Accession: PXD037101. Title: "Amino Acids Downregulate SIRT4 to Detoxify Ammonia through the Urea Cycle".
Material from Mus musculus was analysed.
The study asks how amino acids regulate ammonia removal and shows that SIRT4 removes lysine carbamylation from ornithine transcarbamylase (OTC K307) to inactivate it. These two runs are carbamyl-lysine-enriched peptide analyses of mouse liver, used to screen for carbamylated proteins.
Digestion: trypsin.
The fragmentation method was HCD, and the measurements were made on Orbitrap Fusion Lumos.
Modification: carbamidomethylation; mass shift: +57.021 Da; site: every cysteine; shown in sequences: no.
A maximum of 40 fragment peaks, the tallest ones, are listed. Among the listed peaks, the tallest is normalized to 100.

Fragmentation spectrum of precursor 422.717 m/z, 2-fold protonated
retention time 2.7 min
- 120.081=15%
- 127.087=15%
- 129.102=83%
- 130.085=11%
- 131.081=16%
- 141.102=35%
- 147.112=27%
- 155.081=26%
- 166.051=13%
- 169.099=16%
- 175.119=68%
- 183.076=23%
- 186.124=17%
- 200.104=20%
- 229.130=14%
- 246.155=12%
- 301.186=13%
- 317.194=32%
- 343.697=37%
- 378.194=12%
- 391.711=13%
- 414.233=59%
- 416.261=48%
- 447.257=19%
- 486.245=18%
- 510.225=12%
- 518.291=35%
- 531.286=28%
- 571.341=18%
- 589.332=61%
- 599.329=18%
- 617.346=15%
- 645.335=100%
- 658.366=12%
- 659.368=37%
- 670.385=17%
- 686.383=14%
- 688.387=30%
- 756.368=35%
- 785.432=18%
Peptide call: AQNDVAAR, probability 99%
Formula: C33H57N13O13
Calculated mass: 843.4199 Da
Backbone bonds with an ion: 6 of 7
Stretches of unproven order: A1-Q2
Peak assignments: 175.119 (y1) | 246.155 (y2) | 317.194 (y3) | 416.261 (y4) | 531.286 (y5) | 645.335 (y6) | 200.104 (b2) | 229.130 (y2-17) | 756.368 (y7-17) | 378.194 (y7-18(2+)) | 183.076 (b2-17) | 510.225 (b5-18)
Likely also present: TGPAATQAK/2 at m/z 422.73, with 147.112 (y1) | 447.257 (y4) | 518.291 (y5) | 589.332 (y6) | 686.383 (y7)